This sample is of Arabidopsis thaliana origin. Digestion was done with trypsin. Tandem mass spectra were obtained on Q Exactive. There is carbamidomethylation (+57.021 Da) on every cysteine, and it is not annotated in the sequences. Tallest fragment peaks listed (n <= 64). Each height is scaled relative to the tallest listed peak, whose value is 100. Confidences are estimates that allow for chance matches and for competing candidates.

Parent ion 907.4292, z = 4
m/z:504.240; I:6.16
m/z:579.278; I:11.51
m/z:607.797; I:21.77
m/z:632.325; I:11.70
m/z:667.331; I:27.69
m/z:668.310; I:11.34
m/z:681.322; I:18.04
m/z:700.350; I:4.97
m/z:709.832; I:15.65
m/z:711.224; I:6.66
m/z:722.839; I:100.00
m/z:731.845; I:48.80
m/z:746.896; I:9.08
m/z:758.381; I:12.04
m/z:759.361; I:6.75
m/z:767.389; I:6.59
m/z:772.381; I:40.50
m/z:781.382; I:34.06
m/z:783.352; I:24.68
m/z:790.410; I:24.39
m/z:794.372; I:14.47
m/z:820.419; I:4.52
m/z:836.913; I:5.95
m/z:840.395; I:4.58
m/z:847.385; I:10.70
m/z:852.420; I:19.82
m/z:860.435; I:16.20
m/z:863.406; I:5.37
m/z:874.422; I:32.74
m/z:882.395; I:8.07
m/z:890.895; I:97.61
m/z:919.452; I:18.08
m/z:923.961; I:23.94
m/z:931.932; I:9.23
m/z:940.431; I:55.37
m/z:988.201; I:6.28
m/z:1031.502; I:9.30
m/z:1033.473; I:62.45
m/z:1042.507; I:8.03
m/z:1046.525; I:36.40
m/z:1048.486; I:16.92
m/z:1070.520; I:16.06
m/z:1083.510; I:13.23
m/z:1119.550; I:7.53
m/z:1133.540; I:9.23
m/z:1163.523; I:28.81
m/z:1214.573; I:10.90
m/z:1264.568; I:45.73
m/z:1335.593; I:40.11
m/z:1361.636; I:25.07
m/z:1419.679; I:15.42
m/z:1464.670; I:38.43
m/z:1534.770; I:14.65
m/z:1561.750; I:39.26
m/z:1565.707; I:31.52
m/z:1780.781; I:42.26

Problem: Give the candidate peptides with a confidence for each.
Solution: ADQWRHLYSGFTVWVSQTEATDEESAKEEAR
Est. probability: 0.99

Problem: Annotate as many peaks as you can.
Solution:
y4	504.240
b9^2	579.278
b10^2	607.797
y5	632.325
y12^2	668.310
b11^2	681.322
b12-H2O^2	722.839
b12^2	731.845
y7-H2O	772.381
b13^2	781.382
y14^2	783.352
y7	790.410
b6	794.372
y15^2	847.385
b14^2	874.422
y16-NH3^2	882.395
y16^2	890.895
y8	919.452
b15^2	923.961
y17-NH3^2	931.932
y17^2	940.431
b17^2	1031.502
y18^2	1033.473
y9	1048.486
b8	1070.520
y20^2	1133.540
y10	1163.523
b10	1214.573
y11	1264.568
y12	1335.593
b11	1361.636
y13	1464.670
b13	1561.750
y14	1565.707
y16	1780.781

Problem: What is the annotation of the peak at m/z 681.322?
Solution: m/z 681.322 is b11^2: the first 11 residues (ADQWRHLYSGF), charge 2+.

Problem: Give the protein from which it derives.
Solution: Probable inactive shikimate kinase like 2, chloroplastic (SKL2, O82290), residues 272 to 302; number of other genes with the same peptide: 1.